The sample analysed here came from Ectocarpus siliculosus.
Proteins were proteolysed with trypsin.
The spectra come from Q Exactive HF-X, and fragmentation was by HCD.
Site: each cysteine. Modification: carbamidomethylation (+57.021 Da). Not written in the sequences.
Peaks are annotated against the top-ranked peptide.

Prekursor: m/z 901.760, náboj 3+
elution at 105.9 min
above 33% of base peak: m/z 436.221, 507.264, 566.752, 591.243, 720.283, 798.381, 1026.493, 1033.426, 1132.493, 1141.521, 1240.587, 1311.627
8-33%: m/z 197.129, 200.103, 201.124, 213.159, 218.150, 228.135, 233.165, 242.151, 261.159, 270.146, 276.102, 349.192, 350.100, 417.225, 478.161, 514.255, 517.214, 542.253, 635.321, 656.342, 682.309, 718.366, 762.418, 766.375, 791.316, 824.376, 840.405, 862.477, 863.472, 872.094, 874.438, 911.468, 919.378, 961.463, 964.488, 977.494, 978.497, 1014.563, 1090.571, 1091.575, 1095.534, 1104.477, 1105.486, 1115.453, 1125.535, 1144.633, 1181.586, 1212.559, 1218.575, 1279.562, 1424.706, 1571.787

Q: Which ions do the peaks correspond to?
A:
218.15,y2 +AK
349.19,y3 +M
436.22,y4 +S
507.26,y5 +A
635.32,y6 +Q
798.38,y7 +Y
911.47,y8 +L
1026.49,y9 +D
1141.52,y10 +D
1240.59,y11 +V
1311.63,y12 +A
1424.71,y13 +L
1571.79,y14 +F
350.10,b3 +DSM(+15.99)
478.16,b4 +Q
591.24,b5 +L
720.28,b6 +E
791.32,b7 +A
919.38,b8 +Q
1033.43,b9 +N
1132.49,b10 +V
1279.56,b11 +F
201.12,y2-NH3
1115.45,b10-NH3
200.10,int AQ
233.17,int FL-CO
242.15,int QL
261.16,int FL
276.10,int M(+15.99)Q

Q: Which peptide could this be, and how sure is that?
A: DSM(+15.99)QLEAQNVFLAVDDLYQASMAK (almost certain)